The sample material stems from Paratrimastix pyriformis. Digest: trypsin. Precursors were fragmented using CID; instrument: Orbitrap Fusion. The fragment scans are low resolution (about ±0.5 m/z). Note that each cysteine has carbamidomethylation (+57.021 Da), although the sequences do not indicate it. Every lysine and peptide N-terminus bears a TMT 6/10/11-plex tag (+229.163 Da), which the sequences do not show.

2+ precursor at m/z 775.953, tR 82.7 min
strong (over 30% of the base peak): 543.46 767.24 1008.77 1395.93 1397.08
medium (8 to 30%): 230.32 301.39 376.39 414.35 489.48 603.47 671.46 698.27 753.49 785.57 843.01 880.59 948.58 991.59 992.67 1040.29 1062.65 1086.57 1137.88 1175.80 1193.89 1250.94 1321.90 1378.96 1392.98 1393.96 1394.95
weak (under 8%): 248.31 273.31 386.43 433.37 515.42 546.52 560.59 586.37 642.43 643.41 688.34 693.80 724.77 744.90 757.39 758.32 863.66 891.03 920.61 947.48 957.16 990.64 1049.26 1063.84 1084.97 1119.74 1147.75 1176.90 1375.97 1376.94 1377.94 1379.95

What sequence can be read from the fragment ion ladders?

The precursor sits at m/z 775.953 with charge 2+, so the neutral mass is 1549.891 Da.

Stepping through the y ions from the C-terminus, beginning from water plus a proton (19.018):
y1 376.39: +357.37 = K(+229.16)
y2 489.48: +113.09 = L/I
y3 603.47: +113.99 = N
y5 880.59: +277.12 = a gap that fits N + Y (order open)
y6 1008.77: +128.18 = Q
y7 1137.88: +129.11 = E
y8 1250.94: +113.06 = L/I
Gap between the last y ion and the whole peptide (MH+): 299.96 = A with the terminal +229.16

Series: b; read from: N-terminus; start: a proton (1.007):
b1 301.39: +300.38 = A with the terminal +229.16
b2 414.35: +112.96 = L/I
b3 543.46: +129.11 = E
b4 671.46: +128.00 = Q
b5 785.57: +114.11 = N
b6 948.58: +163.01 = Y
b7 1062.65: +114.07 = N
b8 1175.80: +113.15 = L/I
Difference between MH+ less water and the last b ion: 357.09 = K(+229.16)

The matching peptide is ALEQNYNLK; 1549.887 Da is its calculated mass. The mass differences alone cannot distinguish L from I.

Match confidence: near certain
Fragment annotation: {"376.39": "y_1", "489.48": "y_2", "603.47": "y_3", "880.59": "y_5", "1008.77": "y_6", "1137.88": "y_7", "1250.94": "y_8", "301.39": "b_1", "414.35": "b_2", "543.46": "b_3", "671.46": "b_4", "785.57": "b_5", "948.58": "b_6", "1062.65": "b_7", "1175.80": "b_8", "863.66": "y_5-NH3", "990.64": "y_6-H2O", "991.59": "y_6-NH3", "1119.74": "y_7-H2O", "273.31": "a_1", "386.43": "a_2", "515.42": "a_3", "920.61": "a_6", "1147.75": "a_8", "767.24": "precursor-H2O(2+)", "1063.84": "b_7 M+1", "1176.90": "b_8 M+1"}